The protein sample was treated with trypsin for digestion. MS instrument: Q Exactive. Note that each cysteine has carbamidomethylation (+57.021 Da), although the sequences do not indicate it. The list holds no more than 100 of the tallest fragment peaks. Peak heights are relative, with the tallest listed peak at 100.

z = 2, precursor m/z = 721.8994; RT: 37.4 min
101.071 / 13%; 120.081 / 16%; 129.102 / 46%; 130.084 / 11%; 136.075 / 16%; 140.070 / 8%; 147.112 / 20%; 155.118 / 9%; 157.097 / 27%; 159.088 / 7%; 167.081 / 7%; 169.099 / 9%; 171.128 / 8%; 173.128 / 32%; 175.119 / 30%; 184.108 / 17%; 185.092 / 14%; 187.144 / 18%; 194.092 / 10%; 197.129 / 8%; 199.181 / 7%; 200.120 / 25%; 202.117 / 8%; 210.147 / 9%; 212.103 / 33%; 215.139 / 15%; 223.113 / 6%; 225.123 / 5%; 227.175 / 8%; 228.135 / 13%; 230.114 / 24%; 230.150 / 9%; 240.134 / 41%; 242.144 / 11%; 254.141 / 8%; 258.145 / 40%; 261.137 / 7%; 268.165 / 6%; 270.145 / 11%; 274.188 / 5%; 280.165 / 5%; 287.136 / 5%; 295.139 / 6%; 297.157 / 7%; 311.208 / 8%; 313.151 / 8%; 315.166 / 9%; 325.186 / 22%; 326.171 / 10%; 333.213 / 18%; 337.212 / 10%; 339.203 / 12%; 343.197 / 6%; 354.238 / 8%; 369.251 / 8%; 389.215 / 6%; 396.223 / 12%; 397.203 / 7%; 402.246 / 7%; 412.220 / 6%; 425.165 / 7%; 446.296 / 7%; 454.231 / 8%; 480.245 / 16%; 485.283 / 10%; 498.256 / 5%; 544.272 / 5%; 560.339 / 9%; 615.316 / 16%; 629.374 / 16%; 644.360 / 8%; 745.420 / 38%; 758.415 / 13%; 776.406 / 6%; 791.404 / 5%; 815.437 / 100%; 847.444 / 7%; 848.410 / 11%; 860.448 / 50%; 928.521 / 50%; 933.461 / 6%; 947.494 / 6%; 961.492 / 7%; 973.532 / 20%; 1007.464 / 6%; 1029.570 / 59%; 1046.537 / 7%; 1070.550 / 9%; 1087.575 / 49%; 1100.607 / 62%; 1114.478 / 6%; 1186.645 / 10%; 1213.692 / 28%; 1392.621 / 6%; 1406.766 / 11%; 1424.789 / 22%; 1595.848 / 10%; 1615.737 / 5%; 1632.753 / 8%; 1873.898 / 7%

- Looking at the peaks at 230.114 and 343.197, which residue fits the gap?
  They sit 113.083 apart, and that matches leucine or isoleucine (L/I) (residue mass 113.084).

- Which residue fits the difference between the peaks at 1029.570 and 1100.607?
  The gap is 71.037, which matches alanine (A), residue mass 71.037.

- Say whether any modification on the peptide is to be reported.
  Nope.

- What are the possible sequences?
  {"QTIATLGENIQVR": "very strong"}

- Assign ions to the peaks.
  175.119: y1, 274.188: y2, 402.246: y3, 629.374: y5, 758.415: y6, 815.437: y7, 928.521: y8, 1029.570: y9, 1100.607: y10, 1213.692: y11, 230.114: b2, 343.197: b3, 212.103: b2-H2O, 325.186: b3-H2O, 326.171: b3-NH3, 396.223: b4-H2O, 498.256: b5-NH3, 101.071: a1, 202.117: a2
Another precursor seems to contribute: GVTVNLDGQNLSVK (2+, m/z 722.39): 147.112: y1, 157.097: b2, 258.145: b3, 333.213: y3, 446.296: y4, 560.339: y5, 745.420: y7, 860.448: y8, 973.532: y9, 1087.575: y10, 1186.645: y11